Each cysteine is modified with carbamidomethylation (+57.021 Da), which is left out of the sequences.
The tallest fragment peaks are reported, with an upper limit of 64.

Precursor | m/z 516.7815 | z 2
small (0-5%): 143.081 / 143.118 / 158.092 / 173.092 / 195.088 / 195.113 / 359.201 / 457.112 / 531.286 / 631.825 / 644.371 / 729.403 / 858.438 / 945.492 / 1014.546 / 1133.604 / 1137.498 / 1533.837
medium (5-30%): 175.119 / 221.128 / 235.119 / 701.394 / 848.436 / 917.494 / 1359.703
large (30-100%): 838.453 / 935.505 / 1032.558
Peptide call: PPHGIQVER [firm]
Chemical formula: C45H73N15O13 | Calculated mass: 1031.5512 Da | Precursor mass error: -2.7 ppm | Share of listed intensity explained: 82% | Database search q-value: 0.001 | Observed mass: 1031.548 Da | Cleavage: one end was not made by the enzyme | Residues whose order the peaks leave open: Q6-V7
Peak labels: 158.09 y1-NH3, 175.12 y1, 195.09 int HG, 195.11 b2, 235.12 int PH, 531.29 y4, 644.37 y5, 701.39 y6, 729.40 b7, 838.45 y7, 917.49 y8-H2O, 935.51 y8, 1032.56 prec

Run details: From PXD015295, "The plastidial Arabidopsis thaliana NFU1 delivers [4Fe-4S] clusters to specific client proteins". The sample under study is from Arabidopsis thaliana. Recorded for this sample: material: seedlings; time: 14 days; extract: anti-GFP co-immunoprecipitate. The protease used was trypsin. The measurements were made on Q Exactive. Peaks come from MaxQuant's processed lists, in which most multiply charged fragments are given as 1+.